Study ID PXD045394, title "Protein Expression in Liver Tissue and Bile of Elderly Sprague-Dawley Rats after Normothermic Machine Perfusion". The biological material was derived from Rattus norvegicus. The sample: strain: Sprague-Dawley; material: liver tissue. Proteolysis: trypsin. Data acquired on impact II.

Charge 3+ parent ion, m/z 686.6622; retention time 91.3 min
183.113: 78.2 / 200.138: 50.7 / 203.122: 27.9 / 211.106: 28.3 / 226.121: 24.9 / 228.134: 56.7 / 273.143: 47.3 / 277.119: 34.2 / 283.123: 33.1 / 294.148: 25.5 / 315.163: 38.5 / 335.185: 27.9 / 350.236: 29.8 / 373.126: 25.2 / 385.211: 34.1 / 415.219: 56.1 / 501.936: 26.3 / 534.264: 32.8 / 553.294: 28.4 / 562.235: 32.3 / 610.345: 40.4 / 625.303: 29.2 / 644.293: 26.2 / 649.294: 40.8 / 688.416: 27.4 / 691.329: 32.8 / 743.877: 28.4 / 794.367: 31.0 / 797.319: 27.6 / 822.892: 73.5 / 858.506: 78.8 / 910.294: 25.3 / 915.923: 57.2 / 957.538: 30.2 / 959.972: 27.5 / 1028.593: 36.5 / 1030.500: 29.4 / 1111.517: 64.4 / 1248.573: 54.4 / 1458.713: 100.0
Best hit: LNWGEPIHWDLDMYIR
Confidence in the match: 0.90
Could also be: none found
Chemical formula: C96H136N24O25S | Mass error: -8.8 ppm | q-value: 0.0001 | Observed mass: 2056.965 Da
Identified fragments: {"a2": 200.138, "b2-17": 211.106, "b2": 228.134, "y13(2+)": 822.892, "y14(2+)": 915.923, "y8": 1111.517, "b10": 1248.573, "y11": 1458.713}